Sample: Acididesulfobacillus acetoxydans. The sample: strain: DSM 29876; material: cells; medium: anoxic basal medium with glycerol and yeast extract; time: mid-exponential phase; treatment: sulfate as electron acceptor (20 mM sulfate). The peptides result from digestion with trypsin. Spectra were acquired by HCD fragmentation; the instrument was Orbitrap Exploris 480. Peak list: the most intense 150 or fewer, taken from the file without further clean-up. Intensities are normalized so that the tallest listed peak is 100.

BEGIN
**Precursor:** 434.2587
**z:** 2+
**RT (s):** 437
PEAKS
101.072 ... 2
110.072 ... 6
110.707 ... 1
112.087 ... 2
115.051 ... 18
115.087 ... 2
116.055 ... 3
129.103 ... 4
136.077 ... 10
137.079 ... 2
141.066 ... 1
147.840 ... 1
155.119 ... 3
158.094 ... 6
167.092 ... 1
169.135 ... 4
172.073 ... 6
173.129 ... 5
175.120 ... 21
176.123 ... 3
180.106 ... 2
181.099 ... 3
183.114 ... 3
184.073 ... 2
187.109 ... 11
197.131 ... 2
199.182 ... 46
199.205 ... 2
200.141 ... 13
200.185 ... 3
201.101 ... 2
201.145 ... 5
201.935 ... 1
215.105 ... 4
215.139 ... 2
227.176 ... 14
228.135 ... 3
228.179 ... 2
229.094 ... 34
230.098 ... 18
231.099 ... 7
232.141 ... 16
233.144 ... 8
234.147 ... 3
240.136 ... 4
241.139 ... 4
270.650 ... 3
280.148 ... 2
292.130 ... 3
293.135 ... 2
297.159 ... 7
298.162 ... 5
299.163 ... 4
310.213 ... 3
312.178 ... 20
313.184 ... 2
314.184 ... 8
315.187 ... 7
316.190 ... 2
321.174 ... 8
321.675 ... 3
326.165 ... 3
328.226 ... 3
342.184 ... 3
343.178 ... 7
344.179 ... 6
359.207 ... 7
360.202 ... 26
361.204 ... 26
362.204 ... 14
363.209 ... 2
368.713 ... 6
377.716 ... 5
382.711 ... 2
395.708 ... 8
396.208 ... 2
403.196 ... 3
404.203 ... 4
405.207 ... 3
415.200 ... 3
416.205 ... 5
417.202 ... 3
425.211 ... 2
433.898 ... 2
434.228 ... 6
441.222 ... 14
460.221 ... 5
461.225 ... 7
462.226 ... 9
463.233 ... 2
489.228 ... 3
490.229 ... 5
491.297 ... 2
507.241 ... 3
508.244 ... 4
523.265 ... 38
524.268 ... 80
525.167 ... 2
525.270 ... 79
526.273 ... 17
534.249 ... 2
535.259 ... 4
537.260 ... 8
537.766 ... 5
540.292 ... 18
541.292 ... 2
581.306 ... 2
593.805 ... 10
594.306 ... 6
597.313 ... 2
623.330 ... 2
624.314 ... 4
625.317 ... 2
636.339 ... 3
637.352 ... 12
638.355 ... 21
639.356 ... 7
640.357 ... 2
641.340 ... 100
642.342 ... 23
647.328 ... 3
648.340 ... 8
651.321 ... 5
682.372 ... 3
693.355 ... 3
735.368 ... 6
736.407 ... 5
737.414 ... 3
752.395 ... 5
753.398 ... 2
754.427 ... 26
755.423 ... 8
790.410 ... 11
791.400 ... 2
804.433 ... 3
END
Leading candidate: ILTVEHR, probability 99%
Modified residues: none
Monoisotopic mass: 866.4974 Da
Mass error: +6.3 ppm
Explained intensity: 34%
Backbone bonds with an ion: 6 of 6
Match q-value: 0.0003
Protein: Phosphoribosylglycinamide formyltransferase (purN, A0A8S0WFE9)
Location: 174-180
Species: Acididesulfobacillus acetoxydans
Observed mass: 866.503 Da
Residues the ladder does not order: none
Marked peaks:
175.120  y1 +R
312.178  y2 +H
441.222  y3 +E
540.292  y4 +V
270.650  y4²⁺
641.340  y5 +T
321.174  y5²⁺
754.427  y6 +L
377.716  y6²⁺
227.176  b2 +IL
328.226  b3 +T
158.094  y1-NH3
523.265  y4-NH3
623.330  y5-H2O
624.314  y5-NH3
736.407  y6-H2O
368.713  y6-H2O²⁺
310.213  b3-H2O
199.182  a2
110.072  Imm-H
112.087  Imm-R-NH3
176.123  y1+i
200.185  a2+i
228.179  b2+i
313.184  y2+i
321.675  y5²⁺+i
541.292  y4+i
625.317  y5-NH3+i
642.342  y5+i
737.414  y6-H2O+i